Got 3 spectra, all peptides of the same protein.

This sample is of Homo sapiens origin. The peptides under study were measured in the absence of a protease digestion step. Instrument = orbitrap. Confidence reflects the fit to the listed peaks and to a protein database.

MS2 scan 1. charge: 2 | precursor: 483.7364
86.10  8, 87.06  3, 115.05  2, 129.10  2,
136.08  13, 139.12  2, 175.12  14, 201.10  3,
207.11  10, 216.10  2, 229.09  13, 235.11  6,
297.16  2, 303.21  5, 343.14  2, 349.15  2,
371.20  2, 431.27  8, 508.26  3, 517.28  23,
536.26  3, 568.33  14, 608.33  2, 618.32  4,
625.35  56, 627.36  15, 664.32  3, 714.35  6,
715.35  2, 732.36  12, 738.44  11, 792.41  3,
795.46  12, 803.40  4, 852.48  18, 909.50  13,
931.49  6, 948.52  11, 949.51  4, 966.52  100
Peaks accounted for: 87.06 (imm N), 136.08 (imm Y), 175.12 (y1), 207.11 (a2), 235.11 (b2), 349.15 (b3), 517.28 (y5), 618.32 (y6), 714.35 (y7-H2O), 715.35 (y7-NH3), 732.36 (y7), 803.40 (y8)
Proposed peptide: YANTPASSR
ID confidence: 0.99

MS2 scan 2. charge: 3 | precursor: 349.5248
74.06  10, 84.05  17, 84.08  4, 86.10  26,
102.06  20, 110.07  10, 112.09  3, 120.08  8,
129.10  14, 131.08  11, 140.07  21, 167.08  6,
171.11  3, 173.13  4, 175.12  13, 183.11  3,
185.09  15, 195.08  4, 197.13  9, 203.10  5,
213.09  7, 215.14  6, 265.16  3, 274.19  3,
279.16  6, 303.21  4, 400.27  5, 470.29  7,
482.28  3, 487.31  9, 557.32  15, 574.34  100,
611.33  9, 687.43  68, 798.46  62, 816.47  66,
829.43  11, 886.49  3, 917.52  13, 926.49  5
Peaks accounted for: 74.06 (imm T), 84.05 (imm E-H2O), 86.10 (imm L/I), 102.06 (a1), 112.09 (imm R-NH3), 175.12 (y1), 203.10 (a2), 213.09 (b2-H2O), 274.19 (y2), 279.16 (y5-NH3^2), 470.29 (y4-NH3), 487.31 (y4), 557.32 (y5-NH3), 574.34 (y5), 687.43 (y6), 798.46 (y7-H2O), 816.47 (y7), 917.52 (y8)
Proposed peptide: ETEISGRVR
ID confidence: 0.99

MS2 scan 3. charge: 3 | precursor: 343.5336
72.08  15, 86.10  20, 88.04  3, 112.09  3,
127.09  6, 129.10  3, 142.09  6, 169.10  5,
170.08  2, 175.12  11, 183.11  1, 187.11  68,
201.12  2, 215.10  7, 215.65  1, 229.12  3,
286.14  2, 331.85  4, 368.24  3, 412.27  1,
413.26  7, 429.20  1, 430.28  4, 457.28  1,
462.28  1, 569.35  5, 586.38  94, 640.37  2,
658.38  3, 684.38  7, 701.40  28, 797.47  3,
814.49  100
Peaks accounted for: 72.08 (imm V), 86.10 (imm L/I), 88.04 (a1), 112.09 (imm R-NH3), 175.12 (y1), 187.11 (a2), 201.12 (internal LD-CO), 215.10 (b2), 215.65 (y3^2), 229.12 (internal LD), 286.14 (internal LDG), 412.27 (internal GVVR), 413.26 (y3-NH3), 430.28 (y3), 457.28 (y8^2), 569.35 (y5-NH3), 586.38 (y5), 684.38 (y6-NH3), 701.40 (y6), 797.47 (y7-NH3), 814.49 (y7)
Proposed peptide: DVLDGVVRR
ID confidence: 0.99

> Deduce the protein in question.
Neuron navigator 2 (NAV2, Q8IVL1).